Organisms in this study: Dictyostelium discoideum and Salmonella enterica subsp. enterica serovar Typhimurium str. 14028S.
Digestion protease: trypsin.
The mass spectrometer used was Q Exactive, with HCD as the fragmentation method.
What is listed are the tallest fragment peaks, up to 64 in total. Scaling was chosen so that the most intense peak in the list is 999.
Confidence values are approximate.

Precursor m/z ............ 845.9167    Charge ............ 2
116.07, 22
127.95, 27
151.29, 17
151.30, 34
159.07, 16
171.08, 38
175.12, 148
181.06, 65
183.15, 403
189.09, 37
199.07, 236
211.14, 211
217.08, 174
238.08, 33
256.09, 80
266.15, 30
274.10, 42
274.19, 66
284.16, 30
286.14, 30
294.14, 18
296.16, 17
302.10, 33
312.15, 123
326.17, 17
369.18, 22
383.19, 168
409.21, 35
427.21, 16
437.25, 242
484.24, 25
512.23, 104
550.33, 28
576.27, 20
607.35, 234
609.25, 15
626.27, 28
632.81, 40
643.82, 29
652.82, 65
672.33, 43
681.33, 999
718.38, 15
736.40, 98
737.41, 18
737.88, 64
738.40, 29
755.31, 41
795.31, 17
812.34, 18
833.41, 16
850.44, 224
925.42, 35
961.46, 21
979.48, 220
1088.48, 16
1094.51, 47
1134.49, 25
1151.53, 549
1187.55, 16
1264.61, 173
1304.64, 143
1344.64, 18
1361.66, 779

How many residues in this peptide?
Number of residues: 14.

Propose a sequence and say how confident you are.
ESIPLD[Carbamidomethyl]ENEGIYVR
Certainty: fairly high

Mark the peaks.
{"y1+": 175.12, "internal IP-CO": 183.15, "a2+": 189.09, "b2-H2O+": 199.07, "internal IP": 211.14, "b2+": 217.08, "internal D[Carbamidomethyl]E-CO": 274.10, "y2+": 274.19, "internal LD[Carbamidomethyl]": 286.14, "internal D[Carbamidomethyl]E": 302.10, "b3-H2O+": 312.15, "internal PLD[Carbamidomethyl]": 383.19, "b4-H2O+": 409.21, "b4+": 427.21, "y3+": 437.25, "internal PLD[Carbamidomethyl]E": 512.23, "y4+": 550.33, "y9++": 576.27, "y5+": 607.35, "internal PLD[Carbamidomethyl]EN": 626.27, "y10++": 632.81, "y11-H2O++": 672.33, "y11++": 681.33, "y6-H2O+": 718.38, "y6+": 736.40, "y12++": 737.88, "internal PLD[Carbamidomethyl]ENE": 755.31, "y7-NH3+": 833.41, "y7+": 850.44, "y8-H2O+": 961.46, "y8+": 979.48, "y9-NH3+": 1134.49, "y9+": 1151.53, "y10+": 1264.61, "y11-NH3+": 1344.64, "y11+": 1361.66}